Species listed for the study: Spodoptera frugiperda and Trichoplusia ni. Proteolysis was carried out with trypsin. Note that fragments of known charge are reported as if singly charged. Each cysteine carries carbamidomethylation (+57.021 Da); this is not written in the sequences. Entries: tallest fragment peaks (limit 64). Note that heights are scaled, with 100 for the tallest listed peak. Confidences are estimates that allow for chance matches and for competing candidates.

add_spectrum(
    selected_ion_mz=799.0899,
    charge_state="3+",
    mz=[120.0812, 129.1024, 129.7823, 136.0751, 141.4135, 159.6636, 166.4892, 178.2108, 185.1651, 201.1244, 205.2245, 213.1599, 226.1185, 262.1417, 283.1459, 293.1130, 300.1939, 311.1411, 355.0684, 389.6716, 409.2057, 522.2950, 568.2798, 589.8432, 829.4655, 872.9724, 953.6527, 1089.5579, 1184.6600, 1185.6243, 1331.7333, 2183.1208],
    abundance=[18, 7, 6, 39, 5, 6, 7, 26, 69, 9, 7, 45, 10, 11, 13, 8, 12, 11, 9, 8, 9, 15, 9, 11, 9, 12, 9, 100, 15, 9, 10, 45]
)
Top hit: IVFYEADLLNKPQINDIFDK
Probability correct: 90%
Not ruled out: -
Precursor mass error: +0.3 ppm
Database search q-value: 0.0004
Protein's organism: Trichoplusia ni
Observed mass: 2394.248 Da
Order taken from the database: I1-V2, F3-K11, P12-D16, D19-K20
Explained peaks: y2 (262.1417), y3 (409.2057), y4 (522.2950), y9 (1089.5579), y18 (2183.1208), b2 (213.1599), y1-H2O (129.1024), a2 (185.1651), internal-PQ (226.1185), internal-FY-CO (283.1459), internal-YE (293.1130), internal-FY (311.1411), immonium F (120.0812), immonium Y (136.0751)